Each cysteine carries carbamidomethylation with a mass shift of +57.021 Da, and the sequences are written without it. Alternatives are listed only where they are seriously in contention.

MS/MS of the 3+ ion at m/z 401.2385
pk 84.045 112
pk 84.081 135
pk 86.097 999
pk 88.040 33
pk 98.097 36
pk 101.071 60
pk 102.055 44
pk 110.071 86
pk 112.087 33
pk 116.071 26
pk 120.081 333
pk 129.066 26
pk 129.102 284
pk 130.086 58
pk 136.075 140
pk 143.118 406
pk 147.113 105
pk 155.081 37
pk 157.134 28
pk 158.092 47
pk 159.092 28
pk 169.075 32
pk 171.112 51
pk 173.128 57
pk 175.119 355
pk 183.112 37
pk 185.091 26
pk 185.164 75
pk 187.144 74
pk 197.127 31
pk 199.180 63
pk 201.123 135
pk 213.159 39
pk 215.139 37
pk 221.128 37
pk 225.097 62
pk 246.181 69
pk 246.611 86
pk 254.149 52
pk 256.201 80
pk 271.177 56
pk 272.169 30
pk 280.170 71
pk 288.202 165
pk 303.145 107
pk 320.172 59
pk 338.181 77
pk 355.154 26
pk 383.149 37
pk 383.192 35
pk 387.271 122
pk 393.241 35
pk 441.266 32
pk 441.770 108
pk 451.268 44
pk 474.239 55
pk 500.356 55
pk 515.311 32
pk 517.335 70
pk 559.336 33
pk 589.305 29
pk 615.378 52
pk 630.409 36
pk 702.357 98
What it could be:
1. YRPGLDLVLR, high, 99%
Chemical formula: C55H92N16O14; Monoisotopic mass: 1200.6979 Da; Mass error: -3.5 ppm; Explained intensity: 54%; Source protein: ATP-binding cassette sub-family C member 3 (ABCC3, O15438); Observed mass: 1200.694 Da; Order not fixed by the main ion series: Y1-R2
Assignments: [(86.097, "Imm-L/I"), (143.118, "GL-CO internal"), (175.119, "y1"), (288.202, "y2"), (136.075, "Imm-Y"), (387.271, "y3"), (441.770, "y8++"), (303.145, "b2-NH3"), (702.357, "b6"), (185.164, "LV-CO internal"), (320.172, "b2"), (271.177, "y2-NH3"), (500.356, "y4"), (474.239, "b4"), (615.378, "y5"), (171.112, "GL internal"), (158.092, "y1-NH3"), (213.159, "LV internal"), (155.081, "PG internal"), (393.241, "y7++"), (383.192, "PGLD internal"), (112.087, "Imm-R-NH3"), (88.040, "Imm-D"), (441.266, "LDLV internal")]

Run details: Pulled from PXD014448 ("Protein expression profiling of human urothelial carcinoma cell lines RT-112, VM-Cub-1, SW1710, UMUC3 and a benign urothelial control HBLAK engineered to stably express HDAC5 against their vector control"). The sample derives from Homo sapiens. Sample details: strain: HBLAK; material: cultured cells; genotype: empty vector control; health: benign urothelial; medium: CnT-Prime epithelial culture medium. The digesting enzyme was trypsin. These are HCD spectra acquired on Q Exactive.